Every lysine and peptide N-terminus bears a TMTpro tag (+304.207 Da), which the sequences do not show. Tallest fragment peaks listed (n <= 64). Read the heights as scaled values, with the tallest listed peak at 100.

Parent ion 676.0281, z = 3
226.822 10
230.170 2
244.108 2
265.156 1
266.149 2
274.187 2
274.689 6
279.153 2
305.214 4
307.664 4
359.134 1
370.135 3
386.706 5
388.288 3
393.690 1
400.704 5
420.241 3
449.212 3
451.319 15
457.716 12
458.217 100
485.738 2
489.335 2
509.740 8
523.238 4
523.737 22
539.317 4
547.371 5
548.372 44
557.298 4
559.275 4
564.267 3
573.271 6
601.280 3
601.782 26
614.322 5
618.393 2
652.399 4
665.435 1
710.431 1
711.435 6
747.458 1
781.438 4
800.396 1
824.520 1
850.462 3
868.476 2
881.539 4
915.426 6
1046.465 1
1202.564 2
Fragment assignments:
451.32  y1
548.37  y2
274.69  y2²⁺
711.44  y3
824.52  y4
881.54  y5
420.24  b1
557.30  b2
279.15  b2²⁺
614.32  b3
307.66  b3²⁺
800.40  b4
400.70  b4²⁺
915.43  b5
458.22  b5²⁺
1046.47  b6
523.74  b6²⁺
573.27  b7²⁺
1202.56  b8
601.78  b8²⁺
449.21  b5-H2O²⁺
564.27  b7-H2O²⁺
244.11  int. GW
359.13  int. GWD
305.21  cleaved tag
Ranking:
#1 DHGWDMVGLYPK (0.99)
Chemical formula: C81[13C]14H142N18[15N]4O24S
Calculated mass: 2025.0639 Da
Mass error: -0.7 ppm
Intensity explained: 75%
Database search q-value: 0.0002
Order taken from the database: none

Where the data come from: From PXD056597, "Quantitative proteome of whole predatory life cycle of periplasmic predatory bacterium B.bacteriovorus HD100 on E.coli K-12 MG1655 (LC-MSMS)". This one is from Bdellovibrio bacteriovorus HD100. Sample conditions: strain: HD100 and K-12 MG1655; material: cell pellet; genotype: wild type; medium: Ca/HEPES buffer. The protease used was trypsin. These spectra were measured on Orbitrap Fusion Lumos.